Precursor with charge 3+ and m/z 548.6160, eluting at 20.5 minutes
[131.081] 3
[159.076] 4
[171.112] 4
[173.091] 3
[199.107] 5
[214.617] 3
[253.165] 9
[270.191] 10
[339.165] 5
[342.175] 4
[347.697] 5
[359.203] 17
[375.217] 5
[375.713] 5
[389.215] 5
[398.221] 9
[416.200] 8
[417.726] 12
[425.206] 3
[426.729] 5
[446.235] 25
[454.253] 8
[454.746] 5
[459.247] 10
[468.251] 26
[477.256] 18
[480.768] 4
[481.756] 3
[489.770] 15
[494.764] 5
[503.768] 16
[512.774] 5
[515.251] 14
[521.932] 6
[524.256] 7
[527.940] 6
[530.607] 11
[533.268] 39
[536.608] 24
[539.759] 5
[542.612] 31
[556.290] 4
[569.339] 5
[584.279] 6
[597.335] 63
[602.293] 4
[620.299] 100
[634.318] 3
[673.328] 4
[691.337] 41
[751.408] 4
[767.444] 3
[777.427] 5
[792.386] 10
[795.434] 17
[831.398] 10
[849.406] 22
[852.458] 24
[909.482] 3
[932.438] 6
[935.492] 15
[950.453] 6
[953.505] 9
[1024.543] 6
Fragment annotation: 359.203 y3, 446.235 y4, 533.268 y5, 620.299 y6, 691.337 y7, 792.386 y8, 849.406 y9, 425.206 y9++, 950.453 y10, 524.256 y11++, 270.191 b2, 597.335 b5, 347.697 b6++, 795.434 b7, 398.221 b7++, 852.458 b8, 426.729 b8++, 953.505 b9, 477.256 b9++, 1024.543 b10, 512.774 b10++, 556.290 b11++, 342.175 y3-NH3, 214.617 y4-H2O++, 515.251 y5-H2O, 602.293 y6-H2O, 673.328 y7-H2O, 831.398 y9-H2O, 416.200 y9-H2O++, 932.438 y10-H2O, 253.165 b2-NH3, 777.427 b7-H2O, 389.215 b7-H2O++, 417.726 b8-H2O++, 935.492 b9-H2O, 468.251 b9-H2O++, 503.768 b10-H2O++, 634.318 b13-H2O++, 569.339 a5, 767.444 a7, 542.612 precursor-H2O+++, 131.081 int(TG-CO), 159.076 int(TG), 171.112 int(PT-CO), 173.091 int(TA), 199.107 int(PT)
Best candidate: IRPTEPTGTASSSPSR (99%)
PTMs: none
Monoisotopic mass: 1642.8275 Da
Precursor mass error: -0.8 ppm
Cleavages seen: 10 of 15
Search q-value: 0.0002
Neutral mass: 1642.826 Da

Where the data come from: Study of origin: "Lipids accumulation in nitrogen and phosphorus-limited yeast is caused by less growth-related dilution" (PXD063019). The study covers Yarrowia lipolytica and Rhodotorula toruloides. Conditions of this sample: strain: IFO0880; material: cells; method: label-free data-dependent acquisition, Orbitrap Fusion Lumos. The peptides result from digestion with trypsin. Fragmented by HCD.